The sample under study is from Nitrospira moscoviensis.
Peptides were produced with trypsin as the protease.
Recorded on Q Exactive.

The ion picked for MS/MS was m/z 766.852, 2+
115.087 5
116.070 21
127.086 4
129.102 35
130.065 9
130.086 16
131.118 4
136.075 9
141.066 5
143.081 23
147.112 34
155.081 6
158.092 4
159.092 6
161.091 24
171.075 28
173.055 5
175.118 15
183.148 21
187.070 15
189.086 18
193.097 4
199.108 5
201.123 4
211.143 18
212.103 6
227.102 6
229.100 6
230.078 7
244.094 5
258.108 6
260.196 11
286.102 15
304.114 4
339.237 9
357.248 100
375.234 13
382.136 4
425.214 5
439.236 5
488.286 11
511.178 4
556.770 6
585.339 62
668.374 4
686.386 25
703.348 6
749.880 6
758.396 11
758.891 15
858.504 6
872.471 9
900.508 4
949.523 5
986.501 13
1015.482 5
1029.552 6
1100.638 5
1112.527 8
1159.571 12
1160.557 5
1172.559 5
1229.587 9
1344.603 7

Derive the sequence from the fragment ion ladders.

Precursor (2+) at m/z 766.852: neutral mass 1531.689 Da.

Stepping through the y ions from the C-terminus, beginning from water plus a proton (19.018):
y1 147.112: +128.094 = K
y2 260.196: +113.084 = L/I
y3 357.248: +97.052 = P
y4 488.286: +131.038 = M
y5 585.339: +97.053 = P
y6 686.386: +101.047 = T
y7 872.471: +186.085 = W
y8 986.501: +114.030 = N
y10 1172.559: +186.058 = a mass that would fit A + D, or E + G
y11 1229.587: +57.028 = G
y12 1344.603: +115.016 = D
Beyond the last y ion, up to the whole peptide (MH+): 188.09 = a mass that would fit S + T

b series | from N-terminus | start H+ (1.007):
b2 189.086: +188.079 = a mass that would fit G + M, or S + T
b3 304.114: +115.028 = D

From these steps alone: <188.079>DG<186.058>NWTPMPLK. L stands for leucine or isoleucine, which have the same mass.

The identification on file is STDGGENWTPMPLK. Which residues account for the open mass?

ST weighs 188.080, for the gap of 188.079.
GE weighs 186.064, for the gap of 186.058.
Calculated mass 1531.698 Da; observed 1531.689 Da.

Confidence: confident, 99%
Matched peaks: 129.102: y1-H2O | 130.086: y1-NH3 | 147.112: y1 | 159.092: immonium W | 161.091: a2 | 171.075: b2-H2O | 173.055: internal DG | 183.148: internal PL-CO | 187.070: internal GE | 189.086: b2 | 199.108: internal TP | 211.143: internal PL | 229.100: internal PM | 230.078: internal DGG | 260.196: y2 | 286.102: b3-H2O | 304.114: b3 | 339.237: y3-H2O | 357.248: y3 | 439.236: internal PMPL | 488.286: y4 | 585.339: y5 | 668.374: y6-H2O | 686.386: y6 | 872.471: y7 | 986.501: y8 | 1172.559: y10 | 1229.587: y11 | 1344.603: y12